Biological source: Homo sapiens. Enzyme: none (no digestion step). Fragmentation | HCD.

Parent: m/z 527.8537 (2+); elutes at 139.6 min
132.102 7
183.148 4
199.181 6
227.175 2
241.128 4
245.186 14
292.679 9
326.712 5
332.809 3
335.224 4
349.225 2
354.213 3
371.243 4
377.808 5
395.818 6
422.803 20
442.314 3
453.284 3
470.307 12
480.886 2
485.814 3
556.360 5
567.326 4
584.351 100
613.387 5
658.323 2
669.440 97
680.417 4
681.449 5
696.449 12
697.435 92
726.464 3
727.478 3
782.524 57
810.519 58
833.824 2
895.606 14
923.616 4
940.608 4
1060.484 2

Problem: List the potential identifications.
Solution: TRLVNILIL, probability 0.99

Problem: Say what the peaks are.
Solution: 132.102: y1+; 245.186: y2+; 371.243: b3+; 470.307: b4+; 584.351: b5+; 292.679: b5++; 697.435: b6+; 349.225: b6++; 810.519: b7+; 227.175: y2-H2O+; 241.128: b2-NH3+; 354.213: b3-NH3+; 453.284: b4-NH3+; 567.326: b5-NH3+; 442.314: a4+; 556.360: a5+; 669.440: a6+; 782.524: a7+

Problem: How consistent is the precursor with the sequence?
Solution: We calculate m/z 527.8528, so the error is +1.7 ppm.

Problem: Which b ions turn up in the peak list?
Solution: b3, b4, b5, b6 and b7.

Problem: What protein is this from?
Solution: TPR and ankyrin repeat-containing protein 1 (TRANK1, O15050), residues 2865 to 2873.

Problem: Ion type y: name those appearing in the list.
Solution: y1 and y2.